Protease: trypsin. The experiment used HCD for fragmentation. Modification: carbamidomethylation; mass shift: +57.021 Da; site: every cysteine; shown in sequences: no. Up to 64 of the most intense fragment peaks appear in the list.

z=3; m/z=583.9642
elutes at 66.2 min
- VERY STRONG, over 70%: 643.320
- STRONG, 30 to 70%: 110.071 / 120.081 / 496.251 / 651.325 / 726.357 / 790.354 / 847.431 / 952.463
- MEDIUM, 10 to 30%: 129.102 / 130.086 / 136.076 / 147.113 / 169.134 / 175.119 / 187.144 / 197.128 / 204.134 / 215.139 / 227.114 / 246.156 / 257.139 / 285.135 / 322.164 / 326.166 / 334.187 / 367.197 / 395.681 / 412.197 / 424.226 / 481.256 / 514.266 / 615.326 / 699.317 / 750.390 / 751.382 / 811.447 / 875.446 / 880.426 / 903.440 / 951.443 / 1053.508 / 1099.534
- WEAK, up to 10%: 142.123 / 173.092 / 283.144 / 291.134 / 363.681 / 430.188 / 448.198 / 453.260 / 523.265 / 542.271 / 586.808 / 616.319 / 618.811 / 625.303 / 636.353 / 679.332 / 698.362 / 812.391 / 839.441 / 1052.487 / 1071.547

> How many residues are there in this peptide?
It contains 14 residues.

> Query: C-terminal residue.
K = lysine.

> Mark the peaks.
y1 (147.113) | y2 (204.134) | y3 (367.197) | y4 (514.266) | y5 (651.325) | y5^2+ (326.166) | y6 (750.390) | y7^2+ (424.226) | b6 (790.354) | b6^2+ (395.681) | b7 (903.440) | b10^2+ (618.811) | y1-18 (129.102) | y1-17 (130.086) | y4-18 (496.251) | p^2+ (875.446) | internal PVH (334.187) | internal HFY (448.198) | internal PVHF (481.256) | immonium H (110.071) | immonium F (120.081) | immonium Y (136.076)

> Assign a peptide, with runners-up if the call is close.
#1 [Acetyl]-SRPEFMLPVHFYGK | 99%

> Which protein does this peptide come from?
Glycogen phosphorylase, liver form (PYGL, P06737), residues 193 to 206.

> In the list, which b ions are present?
b6, b7 and b10.

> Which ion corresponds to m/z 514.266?
m/z 514.266: y4, the last 4 residues (FYGK), charge 1+.

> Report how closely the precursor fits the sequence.
Theory gives m/z 583.9642; the error is then 0.0 ppm.